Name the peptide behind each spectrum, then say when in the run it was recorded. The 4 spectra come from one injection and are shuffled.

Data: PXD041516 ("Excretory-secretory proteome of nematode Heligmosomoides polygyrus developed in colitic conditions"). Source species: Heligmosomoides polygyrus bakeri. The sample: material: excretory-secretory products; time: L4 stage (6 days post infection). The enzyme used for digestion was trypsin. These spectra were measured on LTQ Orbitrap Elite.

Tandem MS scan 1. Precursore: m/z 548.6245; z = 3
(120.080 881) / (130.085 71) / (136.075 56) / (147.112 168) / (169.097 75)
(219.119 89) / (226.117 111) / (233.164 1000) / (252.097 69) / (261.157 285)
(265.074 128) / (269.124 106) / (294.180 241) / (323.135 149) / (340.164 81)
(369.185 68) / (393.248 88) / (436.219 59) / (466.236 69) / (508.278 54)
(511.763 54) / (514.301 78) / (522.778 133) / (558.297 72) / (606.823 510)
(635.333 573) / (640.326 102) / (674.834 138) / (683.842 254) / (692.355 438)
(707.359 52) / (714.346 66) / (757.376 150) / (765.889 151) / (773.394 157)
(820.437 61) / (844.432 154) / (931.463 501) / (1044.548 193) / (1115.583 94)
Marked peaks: 147.112 y1; 294.180 y2; 393.248 y3; 508.278 y4; 773.394 y6; 844.432 y7; 931.463 y8; 466.236 y8(2+); 1044.548 y9; 522.778 y9(2+); 1115.583 y10; 558.297 y10(2+); 606.823 y11(2+); 635.333 y12(2+); 692.355 y13(2+); 765.889 y14(2+); 261.157 b2; 130.085 y1-17; 683.842 y13-17(2+); 757.376 y14-17(2+); 233.164 a2; 169.097 internal-PA; 226.117 internal-GPA; 269.124 internal-NGP; 340.164 internal-NGPA; 120.080 Imm-F
What it could be:
1) LFNGPALSAHQDVFK, probability 0.99
tR = 91.0 min

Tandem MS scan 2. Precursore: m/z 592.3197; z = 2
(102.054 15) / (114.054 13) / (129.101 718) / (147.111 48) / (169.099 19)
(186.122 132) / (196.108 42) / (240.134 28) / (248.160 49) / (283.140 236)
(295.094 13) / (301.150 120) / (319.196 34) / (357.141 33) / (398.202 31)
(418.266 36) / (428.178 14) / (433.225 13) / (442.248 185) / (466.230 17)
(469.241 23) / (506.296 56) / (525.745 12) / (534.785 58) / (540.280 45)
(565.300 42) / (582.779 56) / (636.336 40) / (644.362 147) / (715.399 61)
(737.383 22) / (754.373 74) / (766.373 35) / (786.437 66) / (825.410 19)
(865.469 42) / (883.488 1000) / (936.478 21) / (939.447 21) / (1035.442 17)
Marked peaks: 147.111 y1; 248.160 y2; 319.196 y3; 418.266 y4; 644.362 y6; 715.399 y7; 786.437 y8; 883.488 y9; 442.248 y9(2+); 506.296 y10(2+); 301.150 b3; 398.202 b4; 469.241 b5; 540.280 b6; 766.373 b8; 433.225 b9(2+); 936.478 b10; 129.101 y1-18; 283.140 b3-18; 169.099 internal-PA; 186.122 internal-GK; 240.134 internal-PAA; 466.230 internal-PAAPE; 565.300 internal-PAAPEV; 102.054 Imm-E
What it could be:
1) DGKPAAPEVATK, probability 0.99
tR = 33.1 min

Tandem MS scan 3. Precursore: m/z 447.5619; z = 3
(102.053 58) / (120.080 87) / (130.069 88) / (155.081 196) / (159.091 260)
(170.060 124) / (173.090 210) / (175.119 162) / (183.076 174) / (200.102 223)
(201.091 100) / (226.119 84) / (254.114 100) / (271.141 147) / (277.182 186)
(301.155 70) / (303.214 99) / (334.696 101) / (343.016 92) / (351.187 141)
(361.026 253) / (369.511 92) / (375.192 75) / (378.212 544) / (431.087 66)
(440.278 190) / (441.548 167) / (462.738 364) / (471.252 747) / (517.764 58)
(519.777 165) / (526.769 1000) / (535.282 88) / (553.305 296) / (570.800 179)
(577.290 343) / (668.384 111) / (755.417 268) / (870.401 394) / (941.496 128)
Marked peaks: 175.119 y1; 303.214 y2; 277.182 y4(2+); 668.384 y5; 334.696 y5(2+); 755.417 y6; 378.212 y6(2+); 941.496 y7; 471.252 y7(2+); 535.282 y8(2+); 570.800 y9(2+); 462.738 y7-17(2+); 526.769 y8-17(2+); 183.076 b2-18; 254.114 b3-18; 173.090 a2; 200.102 internal-AQ; 271.141 internal-AAQ; 159.091 Imm-W
What it could be:
1) EAAQWSDIHKR, probability 0.99
tR = 37.0 min

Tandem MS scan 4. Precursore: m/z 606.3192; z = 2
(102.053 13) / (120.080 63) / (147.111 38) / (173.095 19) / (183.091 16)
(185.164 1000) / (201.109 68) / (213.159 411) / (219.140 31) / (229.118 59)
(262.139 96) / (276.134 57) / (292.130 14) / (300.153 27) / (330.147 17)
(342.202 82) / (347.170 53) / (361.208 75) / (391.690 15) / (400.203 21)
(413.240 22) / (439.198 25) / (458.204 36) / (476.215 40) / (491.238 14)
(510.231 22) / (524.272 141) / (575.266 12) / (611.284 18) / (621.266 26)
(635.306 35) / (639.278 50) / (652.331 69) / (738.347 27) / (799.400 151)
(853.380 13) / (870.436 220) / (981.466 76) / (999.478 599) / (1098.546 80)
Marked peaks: 147.111 y1; 262.139 y2; 361.208 y3; 524.272 y4; 652.331 y5; 799.400 y6; 400.203 y6(2+); 870.436 y7; 999.478 y8; 1098.546 y9; 213.159 b2; 342.202 b3; 413.240 b4; 635.306 y5-17; 391.690 y6-17(2+); 981.466 y8-18; 491.238 y8-18(2+); 185.164 a2; 229.118 internal-VQ[Deamidated]; 276.134 internal-FQ; 292.130 internal-QY; 300.153 internal-VQ[Deamidated]A; 347.170 internal-AFQ; 439.198 internal-FQY; 476.215 internal-Q[Deamidated]AFQ; 510.231 internal-AFQY; 120.080 Imm-F
What it could be:
1) LVQ[Deamidated]AFQYVDK, probability 0.99
tR = 86.0 min